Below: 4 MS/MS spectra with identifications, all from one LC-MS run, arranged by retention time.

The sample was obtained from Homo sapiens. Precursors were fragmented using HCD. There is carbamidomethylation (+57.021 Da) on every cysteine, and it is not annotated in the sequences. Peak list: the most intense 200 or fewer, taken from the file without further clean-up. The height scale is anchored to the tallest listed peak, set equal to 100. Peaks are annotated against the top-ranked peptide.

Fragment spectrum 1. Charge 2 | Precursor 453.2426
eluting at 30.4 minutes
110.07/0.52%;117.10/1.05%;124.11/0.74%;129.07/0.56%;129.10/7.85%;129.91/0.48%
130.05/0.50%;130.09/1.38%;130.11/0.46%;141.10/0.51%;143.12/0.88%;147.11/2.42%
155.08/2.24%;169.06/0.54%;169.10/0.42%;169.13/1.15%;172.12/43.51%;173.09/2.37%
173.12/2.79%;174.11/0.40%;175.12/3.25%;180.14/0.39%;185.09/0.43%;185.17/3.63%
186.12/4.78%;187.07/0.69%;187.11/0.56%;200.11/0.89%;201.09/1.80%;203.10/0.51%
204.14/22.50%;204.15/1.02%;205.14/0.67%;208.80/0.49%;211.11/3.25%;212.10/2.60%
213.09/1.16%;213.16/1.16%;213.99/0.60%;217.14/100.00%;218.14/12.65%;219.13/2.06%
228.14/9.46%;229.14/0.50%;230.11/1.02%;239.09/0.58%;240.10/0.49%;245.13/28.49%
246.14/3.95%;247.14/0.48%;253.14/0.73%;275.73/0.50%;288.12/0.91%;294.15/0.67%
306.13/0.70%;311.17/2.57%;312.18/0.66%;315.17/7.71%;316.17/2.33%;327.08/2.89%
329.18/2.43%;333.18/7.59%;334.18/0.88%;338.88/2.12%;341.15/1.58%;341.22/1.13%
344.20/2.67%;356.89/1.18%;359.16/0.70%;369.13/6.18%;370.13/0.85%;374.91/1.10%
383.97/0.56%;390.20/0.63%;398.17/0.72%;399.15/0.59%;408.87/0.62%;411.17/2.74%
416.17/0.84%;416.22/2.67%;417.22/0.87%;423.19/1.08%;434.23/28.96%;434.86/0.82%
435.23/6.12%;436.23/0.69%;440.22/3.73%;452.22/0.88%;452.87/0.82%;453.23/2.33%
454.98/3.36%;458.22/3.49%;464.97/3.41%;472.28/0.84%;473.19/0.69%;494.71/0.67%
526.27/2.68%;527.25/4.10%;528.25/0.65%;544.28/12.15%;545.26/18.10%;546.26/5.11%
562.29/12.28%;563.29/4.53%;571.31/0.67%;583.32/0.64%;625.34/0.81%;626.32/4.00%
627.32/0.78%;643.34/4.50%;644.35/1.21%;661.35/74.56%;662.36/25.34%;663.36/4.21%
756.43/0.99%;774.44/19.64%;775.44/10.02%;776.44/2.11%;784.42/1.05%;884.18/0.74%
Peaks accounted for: y1-H2O+ = 129.10, y1-NH3+ = 130.09, y1+ = 147.11, EG-H2O internal = 169.06, LV-CO internal = 185.17, y2-H2O+ = 186.12, EG internal = 187.07, y2-NH3+ = 187.11, y2+ = 204.14, y2+ isotope = 205.14, QT-H2O internal = 212.10, LV internal = 213.16, a2+ = 217.14, a2+ isotope = 218.14, VQ internal = 228.14, VQ internal isotope = 229.14, QT internal = 230.11, b2+ = 245.13, b2+ isotope = 246.14, TEG internal = 288.12, VQT-H2O internal = 311.17, y3-H2O+ = 315.17, y3-H2O+ isotope = 316.17, VQT internal = 329.18, y3+ = 333.18, y3+ isotope = 334.18, LVQ internal = 341.22, b3+ = 344.20, QTE internal = 359.16, y4-H2O+ = 416.22, y4-H2O+ isotope = 417.22, y4+ = 434.23, y4+ isotope = 435.23, y4+ 2nd isotope = 436.23, VQTE internal = 458.22, y5-H2O+ = 544.28, y5-NH3+ = 545.26, y5-NH3+ isotope = 546.26, y5+ = 562.29, y5+ isotope = 563.29, y6-H2O+ = 643.34, y6-H2O+ isotope = 644.35, y6+ = 661.35, y6+ isotope = 662.36, y6+ 2nd isotope = 663.36, y7-H2O+ = 756.43, y7+ = 774.44, y7+ isotope = 775.44, y7+ 2nd isotope = 776.44
Candidate: MLVQTEGK (99%)
Explained intensity: 78% | Bonds covered: 7 of 7 | Neutral mass: 904.471 Da

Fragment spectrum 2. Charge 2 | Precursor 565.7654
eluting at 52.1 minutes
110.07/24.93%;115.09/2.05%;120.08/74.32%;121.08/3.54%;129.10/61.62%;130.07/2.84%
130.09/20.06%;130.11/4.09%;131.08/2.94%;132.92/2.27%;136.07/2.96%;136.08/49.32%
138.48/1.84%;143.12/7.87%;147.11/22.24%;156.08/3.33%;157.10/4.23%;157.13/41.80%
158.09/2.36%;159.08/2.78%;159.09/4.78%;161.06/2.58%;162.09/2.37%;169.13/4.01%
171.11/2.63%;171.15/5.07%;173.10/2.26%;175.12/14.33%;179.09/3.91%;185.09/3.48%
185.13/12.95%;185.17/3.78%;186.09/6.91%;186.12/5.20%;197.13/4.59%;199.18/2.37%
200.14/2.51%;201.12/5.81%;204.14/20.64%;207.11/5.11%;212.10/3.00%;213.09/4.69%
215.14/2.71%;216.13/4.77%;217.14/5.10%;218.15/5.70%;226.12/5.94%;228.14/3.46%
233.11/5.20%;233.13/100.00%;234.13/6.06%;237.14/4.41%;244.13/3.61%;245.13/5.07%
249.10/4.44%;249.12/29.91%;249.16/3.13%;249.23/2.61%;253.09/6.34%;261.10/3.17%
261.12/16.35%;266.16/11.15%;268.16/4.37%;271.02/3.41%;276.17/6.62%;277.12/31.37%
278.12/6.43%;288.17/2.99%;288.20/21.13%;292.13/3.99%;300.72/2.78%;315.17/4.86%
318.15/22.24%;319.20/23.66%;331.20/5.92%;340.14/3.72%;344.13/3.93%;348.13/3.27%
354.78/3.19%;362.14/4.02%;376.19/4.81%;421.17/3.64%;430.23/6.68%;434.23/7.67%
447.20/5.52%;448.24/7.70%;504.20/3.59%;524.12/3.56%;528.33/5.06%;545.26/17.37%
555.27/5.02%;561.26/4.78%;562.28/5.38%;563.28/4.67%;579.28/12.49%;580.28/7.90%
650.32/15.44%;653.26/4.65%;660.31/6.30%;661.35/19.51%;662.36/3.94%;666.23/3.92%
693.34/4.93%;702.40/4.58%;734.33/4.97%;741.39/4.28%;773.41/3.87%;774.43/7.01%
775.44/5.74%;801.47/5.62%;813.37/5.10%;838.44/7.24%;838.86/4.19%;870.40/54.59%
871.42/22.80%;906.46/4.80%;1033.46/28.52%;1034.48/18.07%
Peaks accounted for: y1-H2O+ = 129.10, y1-NH3+ = 130.09, y1-H2O+ isotope = 130.11, imm(Y) = 136.08, y1+ = 147.11, y2-H2O+ = 200.14, y2-NH3+ = 201.12, y2+ = 218.15, a2+ = 233.13, a2+ isotope = 234.13, b2+ = 261.12, GYA internal = 292.13, b3+ = 318.15, y3+ = 319.20, MET-H2O internal = 344.13, MET internal = 362.14, y4-H2O+ = 430.23, y4+ = 448.24, y5+ = 579.28, y5+ isotope = 580.28, y6+ = 650.32, y7+ = 813.37, y8+ = 870.40, y8+ isotope = 871.42, y9+ = 1033.46
Candidate: PYGYAMETAK (99%)
Explained intensity: 43% | Bonds covered: 9 of 9 | Neutral mass: 1129.516 Da

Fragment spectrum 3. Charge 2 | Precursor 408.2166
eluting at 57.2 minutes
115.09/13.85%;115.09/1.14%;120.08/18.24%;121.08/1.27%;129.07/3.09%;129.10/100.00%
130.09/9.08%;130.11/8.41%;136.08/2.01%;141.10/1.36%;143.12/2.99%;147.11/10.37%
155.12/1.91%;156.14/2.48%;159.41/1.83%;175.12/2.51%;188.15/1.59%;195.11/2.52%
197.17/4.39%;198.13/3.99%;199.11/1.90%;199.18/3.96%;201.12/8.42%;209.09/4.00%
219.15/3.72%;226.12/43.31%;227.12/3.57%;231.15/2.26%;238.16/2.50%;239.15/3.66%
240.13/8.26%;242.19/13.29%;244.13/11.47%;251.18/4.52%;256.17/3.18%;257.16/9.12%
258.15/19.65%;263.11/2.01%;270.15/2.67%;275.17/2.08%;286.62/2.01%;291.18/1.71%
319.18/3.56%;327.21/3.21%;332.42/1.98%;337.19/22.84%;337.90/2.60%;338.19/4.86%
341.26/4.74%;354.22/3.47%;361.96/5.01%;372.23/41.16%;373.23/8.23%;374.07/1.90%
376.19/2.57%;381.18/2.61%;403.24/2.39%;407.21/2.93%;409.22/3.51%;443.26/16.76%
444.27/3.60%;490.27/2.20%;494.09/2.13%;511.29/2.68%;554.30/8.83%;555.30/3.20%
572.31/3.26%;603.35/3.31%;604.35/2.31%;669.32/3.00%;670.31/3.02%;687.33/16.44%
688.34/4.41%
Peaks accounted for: y1-H2O+ = 129.10, y1-NH3+ = 130.09, y1-H2O+ isotope = 130.11, y1+ = 147.11, b2-H2O+ = 226.12, b2-H2O+ isotope = 227.12, b2+ = 244.13, y2-H2O+ = 257.16, y2-NH3+ = 258.15, y2+ = 275.17, y3-H2O+ = 354.22, y3+ = 372.23, y3+ isotope = 373.23, y4+ = 443.26, y4+ isotope = 444.27, y5-H2O+ = 554.30, y5-H2O+ isotope = 555.30, y5+ = 572.31, b6+ = 669.32, y6-NH3+ = 670.31, y6+ = 687.33, y6+ isotope = 688.34
Candidate: KDEAPQK (99%)
Explained intensity: 61% | Bonds covered: 6 of 6 | Neutral mass: 814.419 Da

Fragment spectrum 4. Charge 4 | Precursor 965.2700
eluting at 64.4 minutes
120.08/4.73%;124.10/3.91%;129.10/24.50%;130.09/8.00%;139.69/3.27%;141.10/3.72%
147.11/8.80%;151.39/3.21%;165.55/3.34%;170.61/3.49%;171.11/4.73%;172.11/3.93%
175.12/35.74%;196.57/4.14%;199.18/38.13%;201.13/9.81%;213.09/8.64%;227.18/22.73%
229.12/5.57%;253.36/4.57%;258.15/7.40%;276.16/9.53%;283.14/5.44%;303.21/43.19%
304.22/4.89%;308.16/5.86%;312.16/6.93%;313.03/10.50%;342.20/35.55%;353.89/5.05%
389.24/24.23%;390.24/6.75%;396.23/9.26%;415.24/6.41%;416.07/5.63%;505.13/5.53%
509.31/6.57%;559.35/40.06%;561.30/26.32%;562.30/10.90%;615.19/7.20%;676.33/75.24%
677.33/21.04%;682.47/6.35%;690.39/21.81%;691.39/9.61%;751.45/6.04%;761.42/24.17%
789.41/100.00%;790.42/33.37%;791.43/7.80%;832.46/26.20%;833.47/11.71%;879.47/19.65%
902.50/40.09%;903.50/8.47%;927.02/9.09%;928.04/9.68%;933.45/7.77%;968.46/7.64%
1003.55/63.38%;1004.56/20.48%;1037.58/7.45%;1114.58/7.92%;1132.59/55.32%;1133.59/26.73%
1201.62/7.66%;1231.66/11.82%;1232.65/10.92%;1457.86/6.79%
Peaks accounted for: VA internal = 171.11, y1+ = 175.12, LL-CO internal = 199.18, LS internal = 201.13, LL internal = 227.18, VE internal = 229.12, EK internal = 258.15, PGAG internal = 283.14, y2+ = 303.21, y2+ isotope = 304.22, LVE internal = 342.20, PGAGL internal = 396.23, PGAGLL internal = 509.31, y4+ = 561.30, y4+ isotope = 562.30, y5+ = 676.33, y5+ isotope = 677.33, y6+ = 789.41, y6+ isotope = 790.42, y6+ 2nd isotope = 791.43, y7+ = 902.50, y7+ isotope = 903.50, y17++ = 927.02, y8+ = 1003.55, y8+ isotope = 1004.56, y9-H2O+ = 1114.58, y9+ = 1132.59, y9+ isotope = 1133.59, y10+ = 1231.66
Candidate: [Acetyl]-PDDKVHKLLSRVAESCKPGAGLLLVETLLDEEKR (85%)
Explained intensity: 65% | Bonds covered: 10 of 33 | Neutral mass: 3857.051 Da